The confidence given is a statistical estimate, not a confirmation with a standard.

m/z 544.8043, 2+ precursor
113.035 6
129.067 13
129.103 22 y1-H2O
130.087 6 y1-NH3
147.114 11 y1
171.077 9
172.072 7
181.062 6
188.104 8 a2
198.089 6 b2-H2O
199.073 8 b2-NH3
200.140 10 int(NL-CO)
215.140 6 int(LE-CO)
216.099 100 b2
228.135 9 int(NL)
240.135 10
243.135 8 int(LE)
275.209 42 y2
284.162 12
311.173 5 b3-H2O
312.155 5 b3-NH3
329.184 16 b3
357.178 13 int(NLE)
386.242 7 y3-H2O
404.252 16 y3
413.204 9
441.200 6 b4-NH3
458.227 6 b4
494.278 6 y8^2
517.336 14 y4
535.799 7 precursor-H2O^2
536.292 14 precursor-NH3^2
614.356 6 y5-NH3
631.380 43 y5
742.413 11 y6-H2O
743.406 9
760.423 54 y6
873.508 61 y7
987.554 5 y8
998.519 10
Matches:
  TNLENLEKK, 99%
Modified residues: none
Elemental formula: C46H81N13O17
Error: +6.2 ppm
From protein: V-type proton ATPase subunit C 2 (ATP6V1C2, Q8NEY4)
Species: Homo sapiens
Measured neutral mass: 1087.594 Da
Residues whose order the peaks leave open: none

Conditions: The sample was prepared from Homo sapiens. Digestion enzyme: trypsin. Dissociation method: HCD.